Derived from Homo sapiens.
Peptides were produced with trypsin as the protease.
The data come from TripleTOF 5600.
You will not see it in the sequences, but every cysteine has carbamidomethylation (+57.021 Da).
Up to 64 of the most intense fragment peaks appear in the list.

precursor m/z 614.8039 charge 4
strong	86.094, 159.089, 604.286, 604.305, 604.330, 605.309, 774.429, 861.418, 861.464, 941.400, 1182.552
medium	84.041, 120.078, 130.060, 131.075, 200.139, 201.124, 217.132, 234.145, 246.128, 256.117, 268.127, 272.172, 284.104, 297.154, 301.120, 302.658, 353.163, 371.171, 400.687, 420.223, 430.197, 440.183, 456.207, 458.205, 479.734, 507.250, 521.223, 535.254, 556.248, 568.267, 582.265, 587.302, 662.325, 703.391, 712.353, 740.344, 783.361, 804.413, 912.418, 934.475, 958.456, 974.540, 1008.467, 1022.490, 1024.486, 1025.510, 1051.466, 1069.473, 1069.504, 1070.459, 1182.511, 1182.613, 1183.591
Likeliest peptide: TGPFAEHSNQLWNISAVPSWSK
Confidence: secure, 99%
Mods: none; Formula: C112H162N30O33; Intensity explained: 41%; Bond coverage: 12 of 21; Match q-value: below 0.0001; Protein: Serine/threonine-protein phosphatase 2A activator (PTPA, Q15257)
Ions assigned:
  604.305 y5
  159.089 imm(W)
  861.464 y8
  86.094 imm(L/I)
  774.429 y7
  1182.552 b11
  941.400 b9
  234.145 y2
  458.205 internal PSWS
  1069.473 b10
  371.171 internal PSW
  703.391 y6
  353.163 internal PSW-H2O
  974.540 y9
  740.344 b7
  420.223 y3
  302.658 y5^2
  1051.466 b10-H2O
  120.078 imm(F)
  582.265 internal PFAEH
  507.250 y4